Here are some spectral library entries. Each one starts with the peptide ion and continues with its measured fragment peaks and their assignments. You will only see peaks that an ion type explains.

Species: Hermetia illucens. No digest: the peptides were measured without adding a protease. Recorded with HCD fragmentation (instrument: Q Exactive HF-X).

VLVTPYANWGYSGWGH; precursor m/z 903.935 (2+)
136.076,46.0 = immonium Y
156.077,29.7 = y1
159.092,9.1 = immonium W
171.114,7.2 = int TP-CO
173.129,11.8 = int VT-CO
181.097,3.2 = int TP-H2O
185.165,75.3 = a2
199.108,5.9 = int TP
201.124,33.6 = int VT
207.113,8.5 = int YA-CO
213.100,24.4 = y2
213.160,100.0 = b2
221.092,3.4 = int GY
233.129,22.8 = int PY-CO
235.108,8.5 = int YA
261.124,18.6 = int PY
296.198,4.4 = int LVT-H2O
312.229,23.7 = b3
314.207,8.2 = int LVT
332.162,13.5 = int PYA
362.171,3.2 = int TPY
399.178,5.7 = y3
413.276,13.1 = b4
446.205,6.4 = int PYAN
456.198,10.0 = y4
543.231,23.2 = y5
632.280,3.7 = int PYANW
697.798,12.0 = y12(2+)
706.291,10.3 = y6
748.318,4.3 = y13(2+)
763.315,34.5 = y7
949.394,18.4 = y8
1063.437,15.8 = y9
1134.474,18.5 = y10
1376.586,4.4 = y12-H2O
1377.575,5.5 = y12-NH3
1394.593,40.1 = y12
1594.703,4.7 = y14
P(correct): 0.99